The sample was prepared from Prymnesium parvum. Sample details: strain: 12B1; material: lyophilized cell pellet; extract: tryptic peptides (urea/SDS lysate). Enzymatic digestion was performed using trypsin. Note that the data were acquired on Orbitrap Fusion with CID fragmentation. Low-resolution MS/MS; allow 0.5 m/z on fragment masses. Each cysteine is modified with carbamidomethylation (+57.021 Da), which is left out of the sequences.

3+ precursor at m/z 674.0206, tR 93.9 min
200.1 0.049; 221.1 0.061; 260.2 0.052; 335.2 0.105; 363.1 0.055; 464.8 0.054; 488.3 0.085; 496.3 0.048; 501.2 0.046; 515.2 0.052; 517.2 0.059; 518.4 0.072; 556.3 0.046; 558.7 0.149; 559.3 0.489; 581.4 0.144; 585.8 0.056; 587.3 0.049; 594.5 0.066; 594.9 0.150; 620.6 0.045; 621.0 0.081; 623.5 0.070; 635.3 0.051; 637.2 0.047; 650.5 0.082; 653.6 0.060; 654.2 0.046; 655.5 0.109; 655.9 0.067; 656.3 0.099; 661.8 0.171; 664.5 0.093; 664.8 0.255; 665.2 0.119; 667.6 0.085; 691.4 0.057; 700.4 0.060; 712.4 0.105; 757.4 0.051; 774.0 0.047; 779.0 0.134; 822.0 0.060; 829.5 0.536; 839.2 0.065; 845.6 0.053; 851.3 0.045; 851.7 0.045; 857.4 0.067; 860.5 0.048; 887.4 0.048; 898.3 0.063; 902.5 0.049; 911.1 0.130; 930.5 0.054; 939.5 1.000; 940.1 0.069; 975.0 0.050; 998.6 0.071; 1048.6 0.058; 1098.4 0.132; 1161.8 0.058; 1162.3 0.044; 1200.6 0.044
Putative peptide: AAGYTDAELAELKENLLAK
Certainty: 99%
Formula: C89H146N22O31
Calculated mass: 2019.0524 Da
Precursor error: -6.2 ppm
Backbone bonds with an ion: 8 of 18
Observed mass: 2019.040 Da
Order not shown by the fragments: D6-A7, E8-K13, N15-L16, L17-K19
Fragment assignments: 939.5 y(17)^2; 829.5 y(15)^2; 558.7 y(5); 779.0 y(14)^2; 911.1 y(16)^2; 667.6 b(13)^2; 650.5 b(7); 845.6 b(16)^2